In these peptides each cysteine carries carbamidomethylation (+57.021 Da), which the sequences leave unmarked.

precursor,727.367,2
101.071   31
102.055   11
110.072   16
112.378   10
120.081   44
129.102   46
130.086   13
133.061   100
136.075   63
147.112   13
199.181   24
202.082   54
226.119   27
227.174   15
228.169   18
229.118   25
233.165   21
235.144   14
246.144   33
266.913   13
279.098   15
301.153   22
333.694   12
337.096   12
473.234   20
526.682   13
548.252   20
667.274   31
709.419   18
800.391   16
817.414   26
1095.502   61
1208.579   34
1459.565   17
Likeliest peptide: SNVKPQYYDLLN
Posterior probability: 99%
Modified residues: none; Formula: C66H100N16O21; Monoisotopic mass: 1452.7249 Da; Backbone bonds with an ion: 7 of 11; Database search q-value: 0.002; Neutral mass: 1452.719 Da; Specificity: one end was not made by the enzyme
Marked peaks:
- Q immonium, 101.071
- y1+, 133.061
- Y immonium, 136.075
- int LL-CO, 199.181
- b2+, 202.082
- int PQ, 226.119
- int LL, 227.174
- int VK, 228.169
- y2-NH3+, 229.118
- y2+, 246.144
- int YD, 279.098
- b3+, 301.153
- b9++, 548.252
- int PQYYD, 667.274
- y6+, 800.391
- b7+, 817.414
- b9+, 1095.502
- b10+, 1208.579

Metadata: Digestion of the proteins employed trypsin. Tandem mass spectra were obtained on Q Exactive HF by means of HCD fragmentation.